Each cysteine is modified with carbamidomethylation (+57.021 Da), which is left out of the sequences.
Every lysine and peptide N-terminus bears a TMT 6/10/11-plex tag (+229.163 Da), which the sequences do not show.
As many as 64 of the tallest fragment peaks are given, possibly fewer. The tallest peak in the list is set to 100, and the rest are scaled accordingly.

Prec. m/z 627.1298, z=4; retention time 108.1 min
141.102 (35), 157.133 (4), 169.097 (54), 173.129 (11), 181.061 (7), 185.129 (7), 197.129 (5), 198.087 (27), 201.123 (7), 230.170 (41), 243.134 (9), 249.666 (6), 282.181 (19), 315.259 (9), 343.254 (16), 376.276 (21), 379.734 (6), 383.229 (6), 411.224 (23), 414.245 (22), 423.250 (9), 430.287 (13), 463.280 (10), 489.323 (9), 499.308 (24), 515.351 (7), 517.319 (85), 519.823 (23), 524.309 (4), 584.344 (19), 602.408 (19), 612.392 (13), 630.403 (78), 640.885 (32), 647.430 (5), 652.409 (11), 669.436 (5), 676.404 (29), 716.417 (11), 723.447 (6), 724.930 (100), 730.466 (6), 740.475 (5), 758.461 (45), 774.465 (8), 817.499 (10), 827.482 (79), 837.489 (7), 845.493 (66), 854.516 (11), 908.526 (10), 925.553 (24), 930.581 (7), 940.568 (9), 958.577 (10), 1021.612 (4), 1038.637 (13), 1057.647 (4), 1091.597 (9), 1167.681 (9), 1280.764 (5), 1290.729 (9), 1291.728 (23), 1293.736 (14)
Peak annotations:
376.276,y_1
669.436,y_3
740.475,y_4
854.516,y_5
925.553,y_6
463.280,y_6^2
1038.637,y_7
519.823,y_7^2
1167.681,y_8
584.344,y_8^2
1280.764,y_9
640.885,y_9^2
676.404,y_10^2
724.930,y_11^2
774.465,y_12^2
343.254,b_1
430.287,b_2
517.319,b_3
630.403,b_4
758.461,b_5
845.493,b_6
958.577,b_7
1057.647,b_8
515.351,y_2-NH3
652.409,y_3-NH3
723.447,y_4-NH3
837.489,y_5-NH3
908.526,y_6-NH3
1021.612,y_7-NH3
716.417,y_11-NH3^2
499.308,b_3-H2O
612.392,b_4-H2O
827.482,b_6-H2O
940.568,b_7-H2O
315.259,a_1
489.323,a_3
602.408,a_4
730.466,a_5
817.499,a_6
930.581,a_7
141.102,internal PA-CO
157.133,internal AL-CO
169.097,internal PA
173.129,internal SI-CO
185.129,internal AL
197.129,internal VP
201.123,internal SI
243.134,internal LE
282.181,internal PAL
411.224,internal PALE
524.309,internal PALEI
230.170,whole tag
Sequence: ISSIQSIVPALEIANAHRK (99%)
Molecular formula: C106[13C]8H195N29[15N]2O31; Bond coverage: 17 of 18; Protein match: 60 kDa heat shock protein, mitochondrial (HSPD1, P10809); Location: 251-269; Species: Homo sapiens; Order not shown by the fragments: H17-R18

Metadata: Species of origin: Homo sapiens. Recorded for this sample: run type: fraction series; material: cells; fraction: 8. Digestion of the proteins employed trypsin. Acquisition details: instrument Q Exactive HF, fragmentation HCD.